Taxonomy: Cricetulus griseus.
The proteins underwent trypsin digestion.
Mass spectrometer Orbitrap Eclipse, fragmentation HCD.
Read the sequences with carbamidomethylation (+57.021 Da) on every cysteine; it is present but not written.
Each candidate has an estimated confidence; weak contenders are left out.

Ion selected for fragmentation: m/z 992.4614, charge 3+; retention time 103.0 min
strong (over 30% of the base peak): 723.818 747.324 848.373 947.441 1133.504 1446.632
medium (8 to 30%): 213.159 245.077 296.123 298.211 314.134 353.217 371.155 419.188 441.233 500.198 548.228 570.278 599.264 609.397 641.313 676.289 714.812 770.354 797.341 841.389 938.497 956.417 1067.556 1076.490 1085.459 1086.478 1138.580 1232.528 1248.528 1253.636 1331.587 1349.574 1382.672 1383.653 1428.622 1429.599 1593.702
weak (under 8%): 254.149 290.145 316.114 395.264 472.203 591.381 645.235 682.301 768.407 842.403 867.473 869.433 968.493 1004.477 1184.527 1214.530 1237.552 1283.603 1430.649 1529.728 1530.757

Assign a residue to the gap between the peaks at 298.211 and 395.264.
Gap 97.053: proline (P), residue mass 97.053.

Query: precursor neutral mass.
Mass (neutral) 2974.362 Da, computed as (m/z − 1.00728) × 3.

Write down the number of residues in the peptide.
27 residues in total.

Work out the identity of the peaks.
245.077 is int(DE) | 290.145 is y2 | 296.123 is int(PTD-H2O) | 298.211 is b3 | 314.134 is int(PTD) | 316.114 is int(EAD) | 371.155 is int(PTDG) | 395.264 is b4 | 419.188 is y3 | 441.233 is int(PTIE) | 500.198 is int(PTDGE) | 548.228 is y4 | 570.278 is int(PTIEE) | 591.381 is b6-H2O | 599.264 is int(PTDGEV) | 609.397 is b6 | 641.313 is int(PTIEEA) | 676.289 is y5 | 714.812 is y13-H2O^2 | 723.818 is y13^2 | 747.324 is y6 | 848.373 is y7 | 867.473 is b8 | 947.441 is y8 | 1067.556 is b10 | 1076.490 is y9 | 1133.504 is y10 | 1248.528 is y11 | 1253.636 is b12 | 1349.574 is y12 | 1382.672 is b13 | 1428.622 is y13-H2O | 1429.599 is y13-NH3 | 1446.632 is y13 | 1529.728 is b14 | 1593.702 is y14

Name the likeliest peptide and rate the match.
1. VVVPTIEEAEADEFPTDGEVTAQEEDR - very strong

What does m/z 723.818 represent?
The ion at m/z 723.818 is y13^2, corresponding to the last 13 residues (PTDGEVTAQEEDR), charge 2+.

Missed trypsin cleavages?
No site was missed.

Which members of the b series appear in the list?
b3, b4, b6, b8, b10, b12, b13 and b14.

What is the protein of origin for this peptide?
LOW QUALITY PROTEIN: pescadillo homolog isoform X2 (LOC103163467, A0A9J7KFY1), residues 147 to 173 (not unique: other genes encoding it, 4).